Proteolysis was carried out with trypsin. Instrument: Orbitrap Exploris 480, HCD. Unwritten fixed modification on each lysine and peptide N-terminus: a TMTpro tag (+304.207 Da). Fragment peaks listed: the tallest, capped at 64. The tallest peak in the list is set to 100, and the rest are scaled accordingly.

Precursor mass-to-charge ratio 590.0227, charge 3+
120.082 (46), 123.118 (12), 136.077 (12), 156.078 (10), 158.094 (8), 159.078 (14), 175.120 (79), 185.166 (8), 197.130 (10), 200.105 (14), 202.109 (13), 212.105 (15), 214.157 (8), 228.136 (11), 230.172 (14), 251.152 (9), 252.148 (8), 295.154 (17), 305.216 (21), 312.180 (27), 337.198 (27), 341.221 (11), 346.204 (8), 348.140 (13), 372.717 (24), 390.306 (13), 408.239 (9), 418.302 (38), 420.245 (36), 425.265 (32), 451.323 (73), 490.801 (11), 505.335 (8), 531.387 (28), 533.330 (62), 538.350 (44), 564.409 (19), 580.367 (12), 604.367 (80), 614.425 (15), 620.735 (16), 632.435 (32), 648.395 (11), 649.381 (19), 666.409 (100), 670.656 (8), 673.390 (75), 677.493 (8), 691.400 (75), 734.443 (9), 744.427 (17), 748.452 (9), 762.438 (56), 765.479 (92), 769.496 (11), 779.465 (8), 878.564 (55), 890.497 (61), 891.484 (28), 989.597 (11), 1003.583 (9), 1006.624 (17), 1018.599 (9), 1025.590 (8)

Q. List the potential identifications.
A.
1) DLASAQLVQILHR: 0.99

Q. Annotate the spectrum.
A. 666.409 -> y5, 765.479 -> y6, 604.367 -> b3, 175.120 -> y1, 673.390 -> b4-H2O, 691.400 -> b4, 533.330 -> b2, 890.497 -> b6, 762.438 -> b5, 878.564 -> y7, 538.350 -> y4, 420.245 -> b1, 425.265 -> y3, 312.180 -> y2, 305.216 -> cleaved tag, 649.381 -> y5-NH3, 295.154 -> y2-NH3, 744.427 -> b5-H2O, 1006.624 -> y8, 200.105 -> AQ internal, 159.078 -> AS internal, 228.136 -> VQ internal, 341.221 -> QLV internal, 989.597 -> y8-NH3, 1003.583 -> b7, 748.452 -> y6-NH3, 408.239 -> y3-NH3, 251.152 -> LH internal, 734.443 -> a5, 158.094 -> y1-NH3, 505.335 -> a2

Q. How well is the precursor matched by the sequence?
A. Against the calculated m/z of 590.0182, the error is +7.6 ppm.